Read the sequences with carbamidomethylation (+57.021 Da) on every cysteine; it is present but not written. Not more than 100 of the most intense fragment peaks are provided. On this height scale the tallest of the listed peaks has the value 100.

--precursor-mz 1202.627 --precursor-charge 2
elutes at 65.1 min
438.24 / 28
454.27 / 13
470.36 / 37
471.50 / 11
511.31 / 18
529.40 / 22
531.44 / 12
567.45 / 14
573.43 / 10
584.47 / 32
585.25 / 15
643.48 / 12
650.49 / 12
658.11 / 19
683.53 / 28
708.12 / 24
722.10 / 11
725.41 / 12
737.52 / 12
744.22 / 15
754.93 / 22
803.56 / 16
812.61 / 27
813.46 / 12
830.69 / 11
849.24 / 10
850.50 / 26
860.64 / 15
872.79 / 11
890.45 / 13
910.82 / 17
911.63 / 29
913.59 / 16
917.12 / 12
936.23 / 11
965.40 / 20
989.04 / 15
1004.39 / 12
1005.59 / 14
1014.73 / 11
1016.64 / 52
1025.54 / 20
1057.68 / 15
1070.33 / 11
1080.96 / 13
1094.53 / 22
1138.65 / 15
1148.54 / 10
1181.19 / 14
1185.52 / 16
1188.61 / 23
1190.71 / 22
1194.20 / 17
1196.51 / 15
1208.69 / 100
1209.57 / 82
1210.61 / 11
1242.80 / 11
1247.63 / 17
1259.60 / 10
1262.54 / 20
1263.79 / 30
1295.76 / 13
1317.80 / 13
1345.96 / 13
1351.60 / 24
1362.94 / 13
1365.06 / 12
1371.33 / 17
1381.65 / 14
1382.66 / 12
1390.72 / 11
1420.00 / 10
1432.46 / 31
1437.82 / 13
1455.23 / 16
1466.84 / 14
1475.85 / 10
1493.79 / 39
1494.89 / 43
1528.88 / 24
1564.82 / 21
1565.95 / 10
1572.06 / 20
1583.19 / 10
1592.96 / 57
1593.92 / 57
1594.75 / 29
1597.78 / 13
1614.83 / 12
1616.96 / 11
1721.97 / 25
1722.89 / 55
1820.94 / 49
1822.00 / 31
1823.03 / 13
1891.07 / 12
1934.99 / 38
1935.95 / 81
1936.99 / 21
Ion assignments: y4 470.36, y4 isotope 471.50, y5-NH3 567.45, y5 584.47, y6 683.53, y7 812.61, y7 isotope 813.46, y8 911.63, b17++ 1016.64, b9 1208.69, b9 isotope 1209.57, b10-NH3 1262.54, b12-H2O 1475.85, b12 1493.79, b12 isotope 1494.89, a13 1564.82, b13 1592.96, b13 isotope 1593.92, b14 1721.97, b15 1820.94, b15 isotope 1822.00, b16 1934.99
Best hit: LWETYRDEDATLVEVNPLIK
Assignment confidence: 0.90
Formula: C109H170N26O35
Source protein: Succinate--CoA ligase [ADP-forming] subunit beta (sucC, U1FB21)
Species: Cutibacterium granulosum
Measured neutral mass: 2403.239 Da

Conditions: The origin of the sample is Cutibacterium granulosum DSM 20700. The protein sample was treated with trypsin for digestion. Fragmentation by CID; spectra measured on Orbitrap Fusion Lumos. Fragment masses are of low resolution, good to about 0.5 m/z.